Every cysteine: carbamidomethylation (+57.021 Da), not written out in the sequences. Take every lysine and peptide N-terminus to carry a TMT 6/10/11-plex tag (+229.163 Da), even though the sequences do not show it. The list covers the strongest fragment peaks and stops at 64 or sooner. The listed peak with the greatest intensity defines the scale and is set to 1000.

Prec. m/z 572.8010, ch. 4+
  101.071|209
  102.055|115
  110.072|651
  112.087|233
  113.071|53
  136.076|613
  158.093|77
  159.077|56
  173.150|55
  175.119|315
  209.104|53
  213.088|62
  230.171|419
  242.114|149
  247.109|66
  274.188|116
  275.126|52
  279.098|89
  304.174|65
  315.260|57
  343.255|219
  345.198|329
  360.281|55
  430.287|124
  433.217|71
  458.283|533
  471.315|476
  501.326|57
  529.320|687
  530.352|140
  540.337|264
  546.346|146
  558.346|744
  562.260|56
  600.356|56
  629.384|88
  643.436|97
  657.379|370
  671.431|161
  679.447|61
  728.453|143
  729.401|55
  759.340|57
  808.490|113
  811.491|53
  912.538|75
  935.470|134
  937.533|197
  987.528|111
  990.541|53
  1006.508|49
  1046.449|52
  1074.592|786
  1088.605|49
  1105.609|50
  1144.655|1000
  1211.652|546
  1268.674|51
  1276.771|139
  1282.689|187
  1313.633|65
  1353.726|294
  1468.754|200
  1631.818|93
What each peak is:
- 175.119: y1
- 679.447: y3
- 808.490: y4
- 937.533: y5
- 1074.592: y6
- 1211.652: y7
- 1282.689: y8
- 1353.726: y9
- 1468.754: y10
- 1631.818: y11
- 345.198: b1
- 458.283: b2
- 529.320: b3
- 657.379: b4
- 935.470: b6
- 1006.508: b7
- 158.093: y1-NH3
- 430.287: a2
- 501.326: a3
- 629.384: a4
- 209.104: int. AH
- 275.126: int. HH
- 279.098: int. YD
- 101.071: imm(Q)
- 102.055: imm(E)
- 110.072: imm(H)
- 112.087: imm(R-NH3)
- 136.076: imm(Y)
- 230.171: cleaved tag
Likeliest peptide: DLAQYDAAHHEEFKR
Assignment confidence: almost certain
Modifications: only the fixed ones
Calculated mass: 2287.1751 Da
Share of listed intensity explained: 60%
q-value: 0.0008
Protein match: Nucleobindin-1 (NUCB1, Q02818)
Residues: 164-178
Neutral mass: 2287.175 Da

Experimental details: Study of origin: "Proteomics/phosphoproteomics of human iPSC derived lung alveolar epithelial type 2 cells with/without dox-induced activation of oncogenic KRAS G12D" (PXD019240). Origin (species): Homo sapiens. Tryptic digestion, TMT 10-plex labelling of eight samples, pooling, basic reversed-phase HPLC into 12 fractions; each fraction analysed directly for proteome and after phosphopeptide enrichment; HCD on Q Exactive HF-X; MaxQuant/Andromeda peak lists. Conditions of this sample: strain: iPSC line with NKX2-1 GFP and SFTPC tdTomato reporters; material: iPSC-derived alveolar epithelial type 2 cells; genotype: doxycycline-inducible KRAS G12D in AAVS1; extract: whole proteome; tmt mix: doxycycline vs vehicle. Proteins were subjected to digestion with trypsin. The experiment used Q Exactive HF-X as its mass spectrometer. Where isotope peaks gave a fragment's charge, it was converted to its singly charged m/z.